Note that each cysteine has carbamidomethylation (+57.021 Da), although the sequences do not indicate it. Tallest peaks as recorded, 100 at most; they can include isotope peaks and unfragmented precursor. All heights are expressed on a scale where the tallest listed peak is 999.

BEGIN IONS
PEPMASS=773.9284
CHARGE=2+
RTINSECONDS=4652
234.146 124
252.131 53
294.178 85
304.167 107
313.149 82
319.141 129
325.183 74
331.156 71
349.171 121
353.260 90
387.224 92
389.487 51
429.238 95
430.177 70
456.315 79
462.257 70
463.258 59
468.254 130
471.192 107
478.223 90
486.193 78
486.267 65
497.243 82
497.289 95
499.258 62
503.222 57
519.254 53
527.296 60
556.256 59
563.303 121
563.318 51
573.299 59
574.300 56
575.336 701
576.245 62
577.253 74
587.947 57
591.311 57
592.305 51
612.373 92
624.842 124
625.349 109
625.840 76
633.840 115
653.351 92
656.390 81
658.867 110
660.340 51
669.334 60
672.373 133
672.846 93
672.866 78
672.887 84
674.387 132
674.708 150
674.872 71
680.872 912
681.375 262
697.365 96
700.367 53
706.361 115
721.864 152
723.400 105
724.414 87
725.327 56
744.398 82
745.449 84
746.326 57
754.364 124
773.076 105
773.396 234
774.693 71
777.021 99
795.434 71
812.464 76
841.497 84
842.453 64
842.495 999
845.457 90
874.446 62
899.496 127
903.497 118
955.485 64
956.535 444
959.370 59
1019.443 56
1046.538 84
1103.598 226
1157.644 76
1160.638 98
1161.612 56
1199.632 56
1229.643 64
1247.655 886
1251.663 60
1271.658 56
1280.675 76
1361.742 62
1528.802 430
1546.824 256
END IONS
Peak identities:
y2 +SK: 234.146
y3 +D: 349.171
y4 +L: 462.257
y5 +L: 575.336
y7 +AV: 745.449
y8 +P: 842.495
y9 +N: 956.535
y10 +F: 1103.598
y11 +G: 1160.638
y12 +S: 1247.655
y13 2+ +I: 680.872
b4: 387.224
b6 +GF: 591.311
y3-H2O: 331.156
y6-H2O: 656.390
y12-H2O: 1229.643
y13-NH3 2+: 672.373
b6-H2O: 573.299
b10-NH3: 955.485
a6: 563.318
internal GFN: 319.141
y13 2+ iso1: 681.375
First choice: SVISGFNPAVLLDSK
Confidence in the match: 0.99
Modifications: none | Theoretical neutral mass: 1545.8403 Da | Matched intensity: 45% | Bond coverage: 11 of 14 | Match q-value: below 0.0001 | Order taken from the database: S1-V2, A9-V10, S14-K15

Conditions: Sample origin: Flavobacterium johnsoniae. Conditions of this sample: medium: CYE medium. The peptides come from proteins digested with trypsin. The mass spectrometer was timsTOF Pro.